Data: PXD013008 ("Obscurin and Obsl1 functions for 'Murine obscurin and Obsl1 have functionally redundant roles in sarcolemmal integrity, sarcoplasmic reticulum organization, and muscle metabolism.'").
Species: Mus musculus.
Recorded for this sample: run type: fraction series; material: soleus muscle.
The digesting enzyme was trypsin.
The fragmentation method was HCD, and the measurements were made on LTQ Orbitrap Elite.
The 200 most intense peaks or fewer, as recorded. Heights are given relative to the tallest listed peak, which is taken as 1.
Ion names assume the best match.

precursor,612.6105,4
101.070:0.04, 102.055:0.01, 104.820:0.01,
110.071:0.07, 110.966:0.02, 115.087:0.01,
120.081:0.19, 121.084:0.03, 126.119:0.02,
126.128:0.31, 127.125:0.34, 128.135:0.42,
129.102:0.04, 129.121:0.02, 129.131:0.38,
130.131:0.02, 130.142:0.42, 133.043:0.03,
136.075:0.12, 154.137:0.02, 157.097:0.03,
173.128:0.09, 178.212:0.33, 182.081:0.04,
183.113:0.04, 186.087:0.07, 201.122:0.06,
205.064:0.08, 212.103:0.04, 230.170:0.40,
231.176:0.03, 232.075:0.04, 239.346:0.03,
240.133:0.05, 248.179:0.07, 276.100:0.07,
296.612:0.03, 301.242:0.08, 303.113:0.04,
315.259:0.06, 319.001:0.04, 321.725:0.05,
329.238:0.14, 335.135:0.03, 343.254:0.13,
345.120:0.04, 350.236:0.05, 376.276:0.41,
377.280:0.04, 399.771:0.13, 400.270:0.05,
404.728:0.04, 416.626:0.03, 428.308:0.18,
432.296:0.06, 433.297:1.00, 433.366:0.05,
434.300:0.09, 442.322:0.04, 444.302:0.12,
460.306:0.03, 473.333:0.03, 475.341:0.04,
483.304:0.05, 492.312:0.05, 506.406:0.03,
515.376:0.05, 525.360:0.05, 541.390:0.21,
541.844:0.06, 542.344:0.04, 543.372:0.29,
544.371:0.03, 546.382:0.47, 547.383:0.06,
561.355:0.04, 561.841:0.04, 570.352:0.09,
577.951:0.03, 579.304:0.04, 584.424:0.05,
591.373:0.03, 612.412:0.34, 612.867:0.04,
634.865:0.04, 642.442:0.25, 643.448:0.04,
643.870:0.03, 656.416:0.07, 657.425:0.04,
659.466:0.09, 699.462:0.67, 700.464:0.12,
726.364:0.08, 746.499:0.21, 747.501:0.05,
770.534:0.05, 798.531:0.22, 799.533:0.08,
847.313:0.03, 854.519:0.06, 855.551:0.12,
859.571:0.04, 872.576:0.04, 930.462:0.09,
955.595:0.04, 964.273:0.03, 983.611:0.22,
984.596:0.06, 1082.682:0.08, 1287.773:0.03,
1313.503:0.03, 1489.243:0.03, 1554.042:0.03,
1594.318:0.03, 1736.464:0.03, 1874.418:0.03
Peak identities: y1 376.276, y2 433.297, y3 546.382, y4 659.466, y5 746.499, b1 343.254, b2 444.302, b3 543.372, b4 642.442, b5 699.462, b6 798.531, b7 855.551, b8 983.611, b9 1082.682, y4-NH3^2 321.725, b3-H2O 525.360, a1 315.259, a3 515.376, a6 770.534, int. VG-CO 129.102, int. VG 157.097, int. TV-CO 173.128, int. TV-H2O 183.113, int. GQ 186.087, int. TV 201.122, int. GM(ox) 205.064, int. AC(cam) 232.075, int. GM(ox)A 276.100, int. AC(cam)A 303.113, Imm-Q 101.070, Imm-C(cam) 133.043, cleaved tag 230.170, reporter 126.119, reporter 126.128, reporter 127.125, reporter 128.135, reporter 129.131, reporter 130.131, reporter 130.142, cleaved tag+i 231.176, y1+i 377.280, y2+i 434.300, b3+i 544.371, y3+i 547.383, b4+i 643.448, b5+i 700.464, y5+i 747.501, b6+i 799.533
Call: (tmt)-ITVVGVGQVGM(ox)AC(cam)AISILGK(tmt)
Certainty: high, 99%
Precursor mass error: +2.9 ppm | Matched intensity: 66% | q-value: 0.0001